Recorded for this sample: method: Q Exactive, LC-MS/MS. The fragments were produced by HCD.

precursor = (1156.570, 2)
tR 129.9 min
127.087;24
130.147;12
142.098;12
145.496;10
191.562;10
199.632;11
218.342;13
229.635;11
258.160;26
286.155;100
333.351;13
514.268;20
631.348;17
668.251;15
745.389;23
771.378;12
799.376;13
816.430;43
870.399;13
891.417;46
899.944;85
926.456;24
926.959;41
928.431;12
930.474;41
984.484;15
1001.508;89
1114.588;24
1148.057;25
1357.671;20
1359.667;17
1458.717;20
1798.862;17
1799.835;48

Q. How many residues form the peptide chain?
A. 20 residues long.

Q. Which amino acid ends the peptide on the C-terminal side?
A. L/I = leucine or isoleucine.

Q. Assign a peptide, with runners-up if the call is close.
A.
- VWLDPNETNEIANANSRQQI 99%

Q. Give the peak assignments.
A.
a(2) 258.160
b(2) 286.155
b(4) 514.268
y(5) 631.348
y(6) 745.389
y(7) 816.430
y(16)-NH3 2+ 891.417
y(16) 2+ 899.944
y(8) 930.474
y(9)-NH3 984.484
y(9) 1001.508
y(10) 1114.588
precursor-NH3 2+ 1148.057
y(12) 1357.671
y(13) 1458.717
y(16) 1798.862

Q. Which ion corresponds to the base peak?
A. The identity of the m/z 286.155 peak is b(2): the first 2 residues (VW), charge 1+.

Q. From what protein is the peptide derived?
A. Large ribosomal subunit protein eL19 (RPL19, P84098), residues 22 to 41.

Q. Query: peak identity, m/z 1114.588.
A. At m/z 1114.588: y(10), corresponding to the last 10 residues (IANANSRQQI), charge 1+.